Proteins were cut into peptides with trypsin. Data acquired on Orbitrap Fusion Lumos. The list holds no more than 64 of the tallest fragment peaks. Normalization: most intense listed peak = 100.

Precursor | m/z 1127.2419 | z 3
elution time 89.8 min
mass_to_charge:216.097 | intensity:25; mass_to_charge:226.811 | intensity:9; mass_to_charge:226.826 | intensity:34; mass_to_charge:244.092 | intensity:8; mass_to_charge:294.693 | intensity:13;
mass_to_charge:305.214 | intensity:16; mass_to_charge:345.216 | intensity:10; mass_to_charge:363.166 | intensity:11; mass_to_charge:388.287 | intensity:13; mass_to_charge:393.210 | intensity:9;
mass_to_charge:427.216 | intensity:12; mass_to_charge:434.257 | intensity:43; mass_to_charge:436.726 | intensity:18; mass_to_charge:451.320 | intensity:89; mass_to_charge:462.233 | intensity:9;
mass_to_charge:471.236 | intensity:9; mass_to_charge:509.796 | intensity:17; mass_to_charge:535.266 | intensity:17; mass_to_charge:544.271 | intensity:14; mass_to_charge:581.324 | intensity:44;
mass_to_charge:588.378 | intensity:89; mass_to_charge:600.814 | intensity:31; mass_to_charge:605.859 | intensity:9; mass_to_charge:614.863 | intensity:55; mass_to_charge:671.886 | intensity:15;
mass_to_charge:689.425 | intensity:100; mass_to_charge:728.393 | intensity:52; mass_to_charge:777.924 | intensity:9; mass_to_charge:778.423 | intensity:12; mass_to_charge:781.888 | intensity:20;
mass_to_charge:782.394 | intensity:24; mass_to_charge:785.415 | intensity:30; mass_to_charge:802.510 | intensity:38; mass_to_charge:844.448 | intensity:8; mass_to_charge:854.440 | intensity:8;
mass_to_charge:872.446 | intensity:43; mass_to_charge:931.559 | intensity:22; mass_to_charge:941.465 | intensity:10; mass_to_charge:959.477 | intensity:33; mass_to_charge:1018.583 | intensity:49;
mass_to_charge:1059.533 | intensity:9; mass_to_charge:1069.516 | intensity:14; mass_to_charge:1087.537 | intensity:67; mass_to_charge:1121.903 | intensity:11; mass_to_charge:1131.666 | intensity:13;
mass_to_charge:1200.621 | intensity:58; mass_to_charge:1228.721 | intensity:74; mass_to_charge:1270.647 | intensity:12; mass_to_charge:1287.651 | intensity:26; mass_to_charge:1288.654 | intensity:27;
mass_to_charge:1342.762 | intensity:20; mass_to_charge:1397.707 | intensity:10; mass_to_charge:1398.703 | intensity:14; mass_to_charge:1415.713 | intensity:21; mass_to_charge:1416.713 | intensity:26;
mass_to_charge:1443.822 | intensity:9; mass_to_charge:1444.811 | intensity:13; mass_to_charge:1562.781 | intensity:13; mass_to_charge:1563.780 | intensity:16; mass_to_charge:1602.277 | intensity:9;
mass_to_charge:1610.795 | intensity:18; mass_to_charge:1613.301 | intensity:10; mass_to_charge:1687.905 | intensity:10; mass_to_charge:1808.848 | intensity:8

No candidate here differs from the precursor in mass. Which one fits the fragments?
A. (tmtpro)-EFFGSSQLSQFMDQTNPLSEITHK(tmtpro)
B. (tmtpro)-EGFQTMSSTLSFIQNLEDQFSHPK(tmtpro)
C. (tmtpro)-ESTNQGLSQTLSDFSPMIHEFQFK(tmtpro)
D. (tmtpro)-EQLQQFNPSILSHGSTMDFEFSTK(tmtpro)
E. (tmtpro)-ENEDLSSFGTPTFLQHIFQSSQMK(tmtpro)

Selected: A, (tmtpro)-EFFGSSQLSQFMDQTNPLSEITHK(tmtpro).

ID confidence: confident, 99%
Labelled peaks: 689.425 is y3 | 451.320 is y1 | 588.378 is y2 | 1228.721 is y8 | 1087.537 is b7 | 1200.621 is b8 | 614.863 is y8 2+ | 728.393 is b3 | 1018.583 is y6 | 581.324 is b2 | 872.446 is b5 | 434.257 is b1 | 802.510 is y4 | 959.477 is b6 | 785.415 is b4 | 1288.654 is b9 M+1 | 1416.713 is b10 M+1 | 1287.651 is b9 | 216.097 is int SQ | 931.559 is y5 | 1415.713 is b10 | 1342.762 is y9 | 509.796 is y6 2+ | 305.214 is tag ion | 1563.780 is b11 M+1 | 671.886 is y9 2+ | 1398.703 is b10-H2O M+1 | 1131.666 is y7 | 294.693 is y2 2+ | 1562.781 is b11 | 427.216 is int PLSE | 778.423 is y11-NH3 2+ M+1 | 363.166 is int SQF | 345.216 is y3 2+ | 941.465 is b6-H2O | 1397.707 is b10-H2O | 605.859 is y8-H2O 2+ | 1443.822 is y10 | 777.924 is y11-NH3 2+ | 244.092 is int DQ | 1808.848 is b13 | 844.448 is a5 | 854.440 is b5-H2O